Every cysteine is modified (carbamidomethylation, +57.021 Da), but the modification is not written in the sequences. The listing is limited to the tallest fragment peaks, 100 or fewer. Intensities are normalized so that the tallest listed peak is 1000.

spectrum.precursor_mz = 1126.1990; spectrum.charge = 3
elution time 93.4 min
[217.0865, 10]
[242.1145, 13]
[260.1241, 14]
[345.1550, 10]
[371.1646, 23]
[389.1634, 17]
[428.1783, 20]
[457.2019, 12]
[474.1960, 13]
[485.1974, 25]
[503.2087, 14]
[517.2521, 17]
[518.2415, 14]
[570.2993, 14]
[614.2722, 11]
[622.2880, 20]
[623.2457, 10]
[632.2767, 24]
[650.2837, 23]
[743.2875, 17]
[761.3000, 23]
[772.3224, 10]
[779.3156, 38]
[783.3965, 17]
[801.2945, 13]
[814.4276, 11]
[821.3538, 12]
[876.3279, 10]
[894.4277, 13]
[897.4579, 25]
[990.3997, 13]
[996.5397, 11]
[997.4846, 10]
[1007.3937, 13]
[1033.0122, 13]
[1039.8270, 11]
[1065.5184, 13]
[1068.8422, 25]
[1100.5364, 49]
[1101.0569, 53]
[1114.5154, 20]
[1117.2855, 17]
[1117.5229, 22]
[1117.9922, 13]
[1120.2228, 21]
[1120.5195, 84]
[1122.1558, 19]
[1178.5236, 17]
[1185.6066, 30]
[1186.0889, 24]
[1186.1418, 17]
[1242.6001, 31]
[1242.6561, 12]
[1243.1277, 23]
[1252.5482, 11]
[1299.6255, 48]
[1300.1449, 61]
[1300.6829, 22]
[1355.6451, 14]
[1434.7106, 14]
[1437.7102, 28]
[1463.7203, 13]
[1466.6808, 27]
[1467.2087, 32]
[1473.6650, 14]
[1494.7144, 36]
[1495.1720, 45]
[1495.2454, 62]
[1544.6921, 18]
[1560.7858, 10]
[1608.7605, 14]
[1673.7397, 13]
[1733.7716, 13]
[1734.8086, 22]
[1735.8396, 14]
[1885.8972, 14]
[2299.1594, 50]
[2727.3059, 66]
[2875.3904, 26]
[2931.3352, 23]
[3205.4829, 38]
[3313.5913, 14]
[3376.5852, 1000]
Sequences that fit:
#1 TASEGGFENNAVATAAVLEANSM(+15.99)EVNGRPYYK 99%
Elemental formula: C144H222N40O52S
Theoretical neutral mass: 3375.5677 Da
Precursor error: +2.2 ppm
Intensity explained: 64%
Backbone bonds with an ion: 16 of 31
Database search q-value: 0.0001
Measured neutral mass: 3375.575 Da
Residues the ladder does not order: T1-S3, A13-A16, V17-L18, N21-E24, N26-R28, P29-K32
Explained peaks: precursor at 3376.59 | precursor-NH3(3+) at 1120.52 | y25 at 2727.31 | y21 at 2299.16 | y20(2+) at 1100.54 | y24(2+) at 1299.63 | b8 at 779.32 | y28(2+) at 1494.71 | y23(2+) at 1242.60 | y22(2+) at 1185.61 | y26(2+) at 1437.71 | b6-H2O at 485.20 | y7 at 897.46 | b7-H2O at 632.28 | b7 at 650.28 | b8-H2O at 761.30 | b5-H2O at 428.18 | y13 at 1544.69 | b4 at 389.16 | y12 at 1473.67 | b6 at 503.21 | y4 at 570.30 | b3 at 260.12 | y25-NH3(2+) at 1355.65 | y16 at 1885.90 | y14 at 1673.74 | b3-H2O at 242.11 | b10 at 1007.39 | b10-NH3 at 990.40 | y8 at 996.54 | y29(3+) at 1039.83 | b9-NH3 at 876.33

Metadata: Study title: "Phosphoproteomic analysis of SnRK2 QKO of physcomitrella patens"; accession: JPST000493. The study looks for phosphoproteins that act downstream of SnRK2 protein kinases in abscisic acid (ABA) signalling in the moss Physcomitrella patens. Phosphoproteomes of a SnRK2 quadruple knockout mutant were measured by label-free LC-MS/MS, presumably alongside wild type. Conditions of this sample: organism: Physcomitrella patens. The digest was prepared with trypsin. MS instrument: TripleTOF 5600.